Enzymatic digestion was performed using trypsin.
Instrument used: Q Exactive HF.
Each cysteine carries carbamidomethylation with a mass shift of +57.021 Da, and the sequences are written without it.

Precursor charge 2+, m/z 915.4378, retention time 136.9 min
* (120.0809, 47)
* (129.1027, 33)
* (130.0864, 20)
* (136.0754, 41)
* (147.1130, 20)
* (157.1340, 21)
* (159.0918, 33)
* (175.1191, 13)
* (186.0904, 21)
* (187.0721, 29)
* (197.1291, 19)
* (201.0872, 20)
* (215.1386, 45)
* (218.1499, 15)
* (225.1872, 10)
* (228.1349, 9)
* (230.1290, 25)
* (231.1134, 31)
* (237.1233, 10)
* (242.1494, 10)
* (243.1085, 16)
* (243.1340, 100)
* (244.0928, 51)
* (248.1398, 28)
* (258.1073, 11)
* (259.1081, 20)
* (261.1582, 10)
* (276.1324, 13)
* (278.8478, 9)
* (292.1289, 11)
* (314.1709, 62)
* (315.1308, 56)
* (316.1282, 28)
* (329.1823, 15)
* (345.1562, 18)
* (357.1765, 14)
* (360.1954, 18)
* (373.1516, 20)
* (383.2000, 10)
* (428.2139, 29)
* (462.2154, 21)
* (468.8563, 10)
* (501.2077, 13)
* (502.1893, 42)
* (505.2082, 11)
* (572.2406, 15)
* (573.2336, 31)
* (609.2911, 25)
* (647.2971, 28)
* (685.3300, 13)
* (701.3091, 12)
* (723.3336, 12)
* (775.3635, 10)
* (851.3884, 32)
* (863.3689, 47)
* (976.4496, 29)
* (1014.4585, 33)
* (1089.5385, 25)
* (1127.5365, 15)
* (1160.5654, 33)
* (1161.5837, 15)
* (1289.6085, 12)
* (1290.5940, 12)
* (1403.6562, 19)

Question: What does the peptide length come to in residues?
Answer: 17 residues.

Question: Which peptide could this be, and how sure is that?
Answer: QFGGEALLYGANFDEAK 0.99

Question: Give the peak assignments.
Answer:
147.1130: y1
218.1499: y2
462.2154: y4
609.2911: y5
723.3336: y6
851.3884: y8
1014.4585: y9
1127.5365: y10
276.1324: b2
129.1027: y1-H2O
130.0864: y1-NH3
329.1823: y3-H2O
259.1081: b2-NH3
316.1282: b3-NH3
373.1516: b4-NH3
501.2077: b5-H2O
502.1893: b5-NH3
572.2406: b6-H2O
573.2336: b6-NH3
685.3300: b7-H2O
1089.5385: b11-H2O
248.1398: a2
243.1085: internal GAN
244.0928: internal GGE
258.1073: internal GEA
292.1289: internal YGA
314.1709: internal EAL
315.1308: internal GGEA
120.0809: immonium F
136.0754: immonium Y

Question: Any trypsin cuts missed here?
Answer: No site was missed.

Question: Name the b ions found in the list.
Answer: b2.